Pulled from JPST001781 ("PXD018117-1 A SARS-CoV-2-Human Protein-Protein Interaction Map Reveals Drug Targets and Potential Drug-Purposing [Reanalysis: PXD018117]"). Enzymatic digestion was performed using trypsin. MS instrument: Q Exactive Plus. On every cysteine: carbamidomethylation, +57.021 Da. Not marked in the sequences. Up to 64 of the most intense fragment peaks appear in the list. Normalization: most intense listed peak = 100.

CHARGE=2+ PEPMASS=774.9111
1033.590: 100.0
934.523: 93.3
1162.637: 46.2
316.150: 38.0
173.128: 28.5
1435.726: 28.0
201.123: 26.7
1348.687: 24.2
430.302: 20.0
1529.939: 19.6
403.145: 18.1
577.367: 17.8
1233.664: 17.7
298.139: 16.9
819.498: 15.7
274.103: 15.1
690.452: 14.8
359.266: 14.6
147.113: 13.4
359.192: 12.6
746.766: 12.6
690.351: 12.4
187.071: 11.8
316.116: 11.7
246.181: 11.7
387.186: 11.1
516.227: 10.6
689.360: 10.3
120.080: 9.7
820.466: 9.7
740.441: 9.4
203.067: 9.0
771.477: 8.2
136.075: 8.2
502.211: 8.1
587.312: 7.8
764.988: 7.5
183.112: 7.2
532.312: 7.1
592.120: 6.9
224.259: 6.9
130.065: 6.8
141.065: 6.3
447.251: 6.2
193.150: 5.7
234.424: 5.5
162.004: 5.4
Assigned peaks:
* 147.113 = y1
* 246.181 = y2
* 359.266 = y3
* 430.302 = y4
* 577.367 = y5
* 690.452 = y6
* 819.498 = y7
* 934.523 = y8
* 1033.590 = y9
* 1162.637 = y10
* 1233.664 = y11
* 1348.687 = y12
* 1435.726 = y13
* 201.123 = b2
* 316.150 = b3
* 387.186 = b4
* 516.227 = b5
* 183.112 = b2-H2O
* 298.139 = b3-H2O
* 173.128 = a2
* 359.192 = a4
* 187.071 = internal DA
* 203.067 = internal SD
* 274.103 = internal SDA
* 403.145 = internal SDAE
* 120.080 = imm(F)
Best match: LSDAEVDELFALVK (confident, 99%)
Elemental formula: C70H113N15O24
Calculated monoisotopic mass: 1547.8083 Da
Explained intensity: 78%
Bonds covered: 13 of 13
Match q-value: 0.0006
Neutral mass: 1547.808 Da
Residues whose order the peaks leave open: none